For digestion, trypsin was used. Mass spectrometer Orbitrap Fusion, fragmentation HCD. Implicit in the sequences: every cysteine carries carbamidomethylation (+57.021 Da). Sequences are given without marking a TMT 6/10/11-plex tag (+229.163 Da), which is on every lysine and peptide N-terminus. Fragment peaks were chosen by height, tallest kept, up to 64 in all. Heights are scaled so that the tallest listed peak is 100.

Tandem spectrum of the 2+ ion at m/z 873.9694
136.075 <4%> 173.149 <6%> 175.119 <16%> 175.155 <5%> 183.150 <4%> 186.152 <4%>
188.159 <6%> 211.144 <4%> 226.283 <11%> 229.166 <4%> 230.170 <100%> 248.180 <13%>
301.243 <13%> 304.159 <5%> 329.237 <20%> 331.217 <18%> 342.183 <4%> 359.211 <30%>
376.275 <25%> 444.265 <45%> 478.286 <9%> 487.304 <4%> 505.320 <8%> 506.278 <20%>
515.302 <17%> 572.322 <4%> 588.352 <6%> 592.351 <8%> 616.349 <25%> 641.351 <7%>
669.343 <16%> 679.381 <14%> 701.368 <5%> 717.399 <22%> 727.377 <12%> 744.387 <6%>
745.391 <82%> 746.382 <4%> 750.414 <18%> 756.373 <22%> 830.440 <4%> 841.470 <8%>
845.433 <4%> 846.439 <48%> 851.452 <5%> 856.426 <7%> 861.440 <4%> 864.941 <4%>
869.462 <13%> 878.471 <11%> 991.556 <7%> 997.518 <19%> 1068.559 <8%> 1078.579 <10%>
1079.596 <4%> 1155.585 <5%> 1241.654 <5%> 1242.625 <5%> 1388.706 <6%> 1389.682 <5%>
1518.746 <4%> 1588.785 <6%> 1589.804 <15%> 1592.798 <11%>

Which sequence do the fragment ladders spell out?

The precursor at m/z 873.9694 with charge 2+ has a neutral mass of 1745.924 Da.

Stepping through the y ions from the C-terminus, beginning from water plus a proton (19.018):
y1 376.275: +357.257 = K(+229.16)
y2 505.320: +129.045 = E
y3 592.351: +87.031 = S
y4 679.381: +87.030 = S
y5 750.414: +71.033 = A
y6 878.471: +128.057 = Q
y7 991.556: +113.085 = L/I
y8 1078.579: +87.023 = S
y9 1241.654: +163.075 = Y
y10 1388.706: +147.052 = F
Last y ion to MH+: 358.23 = E with the terminal +229.16

b-ion series, N-terminus onward, starting at 1.007 (a proton):
b1 359.211: +358.204 = E with the terminal +229.16
b2 506.278: +147.067 = F
b3 669.343: +163.065 = Y
b4 756.373: +87.030 = S
b5 869.462: +113.089 = L/I
b6 997.518: +128.056 = Q
b7 1068.559: +71.041 = A
b8 1155.585: +87.026 = S
b9 1242.625: +87.040 = S
Spacing between the final b ion and MH+ minus water: 486.30 = maybe E + K(+229.16); order not shown

EFYSLQASSEK matches; calculated mass 1745.924 Da. The mass differences alone cannot distinguish L from I.

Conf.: 99%
Assignments: 230.17 (whole tag), 359.21 (b(1)), 376.28 (y(1)), 756.37 (b(4)), 506.28 (b(2)), 997.52 (b(6)), 331.22 (a(1)), 750.41 (y(5)), 669.34 (b(3)), 679.38 (y(4)), 869.46 (b(5)), 878.47 (y(6)), 1078.58 (y(8)), 478.29 (a(2)), 592.35 (y(3)), 505.32 (y(2)), 1068.56 (b(7)), 641.35 (a(3)), 991.56 (y(7)), 1388.71 (y(10)), 851.45 (b(5)-H2O), 1241.65 (y(9)), 1155.59 (b(8)), 1242.63 (b(9)), 861.44 (y(6)-NH3), 487.30 (y(2)-H2O), 136.08 (Y immonium)